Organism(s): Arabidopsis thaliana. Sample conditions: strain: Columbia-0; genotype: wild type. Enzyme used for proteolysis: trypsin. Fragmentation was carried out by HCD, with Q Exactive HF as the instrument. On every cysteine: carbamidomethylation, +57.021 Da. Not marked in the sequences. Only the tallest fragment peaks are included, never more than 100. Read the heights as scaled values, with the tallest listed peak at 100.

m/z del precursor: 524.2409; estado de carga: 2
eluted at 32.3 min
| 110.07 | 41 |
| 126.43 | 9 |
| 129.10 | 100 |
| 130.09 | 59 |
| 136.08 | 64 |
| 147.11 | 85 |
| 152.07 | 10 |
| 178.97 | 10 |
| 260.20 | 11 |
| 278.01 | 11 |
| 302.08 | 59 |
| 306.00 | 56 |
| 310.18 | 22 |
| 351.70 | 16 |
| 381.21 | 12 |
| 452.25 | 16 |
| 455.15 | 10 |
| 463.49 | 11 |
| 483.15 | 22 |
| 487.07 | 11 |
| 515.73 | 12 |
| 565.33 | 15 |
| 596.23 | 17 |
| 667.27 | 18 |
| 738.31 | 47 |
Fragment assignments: y1 +K = 147.11, y2 +Y = 310.18, y3 +A = 381.21, y4 +A = 452.25, y5 +L = 565.33, y6 2+ +H = 351.70, b4 = 483.15, b5 +L = 596.23, b6 +A = 667.27, b7 +A = 738.31, y1-H2O = 129.10, y1-NH3 = 130.09, a4 = 455.15, prec-NH3 2+ = 515.73, imm. H = 110.07, imm. Y = 136.08
Leading candidate: DDDHLAAYK [99%]
PTMs: none; Molecular formula: C45H66N12O17; Calculated monoisotopic mass: 1046.4669 Da; Error: +0.3 ppm; Share of listed intensity explained: 75%; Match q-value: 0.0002; Order not shown by the fragments: none